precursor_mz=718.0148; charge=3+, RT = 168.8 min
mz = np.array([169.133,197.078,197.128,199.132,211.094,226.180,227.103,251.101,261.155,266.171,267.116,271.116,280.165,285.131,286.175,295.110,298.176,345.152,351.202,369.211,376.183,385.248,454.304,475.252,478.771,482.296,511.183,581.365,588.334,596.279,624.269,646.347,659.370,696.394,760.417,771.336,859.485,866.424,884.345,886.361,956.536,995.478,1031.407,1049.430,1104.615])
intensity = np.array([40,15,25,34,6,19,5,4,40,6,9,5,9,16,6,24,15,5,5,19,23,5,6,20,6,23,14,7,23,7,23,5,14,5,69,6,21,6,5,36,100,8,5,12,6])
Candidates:
1) M[Oxidation]FTDLFDYFPVTALVDNK 0.99
Mods: oxidation on M1
Chemical formula: C101H146N20O30S
Calculated monoisotopic mass: 2151.0234 Da
Precursor mass error: -0.4 ppm
Explained intensity: 77%
Bond coverage: 14 of 17
Protein: Serine/threonine-protein phosphatase PP2A-2 catalytic subunit (PPH22, P23595)
Position in protein: 213-230
Organism: Saccharomyces cerevisiae
Neutral mass: 2151.023 Da
Explained peaks: [(169.13, "internal PV-CO"), (197.13, "internal PV"), (261.16, "y2"), (267.12, "a2"), (280.17, "internal PVT-H2O"), (286.18, "internal TAL"), (295.11, "b2"), (298.18, "internal PVT"), (369.21, "internal PVTA"), (376.18, "y3"), (475.25, "y4"), (478.77, "y9 2+"), (482.30, "internal PVTAL"), (511.18, "b4"), (581.37, "internal PVTALV"), (588.33, "y5"), (624.27, "b5"), (659.37, "y6"), (760.42, "y7"), (771.34, "b6"), (859.49, "y8"), (886.36, "b7"), (956.54, "y9"), (1031.41, "b8-H2O"), (1049.43, "b8")]

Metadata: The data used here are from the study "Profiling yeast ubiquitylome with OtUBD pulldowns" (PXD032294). The sample comes from Saccharomyces cerevisiae. Experimental condition: material: whole cell lysate, affinity pulldown eluate; medium: YPD; time: mid-exponential phase. The digesting enzyme was trypsin. Which instrument? Q Exactive.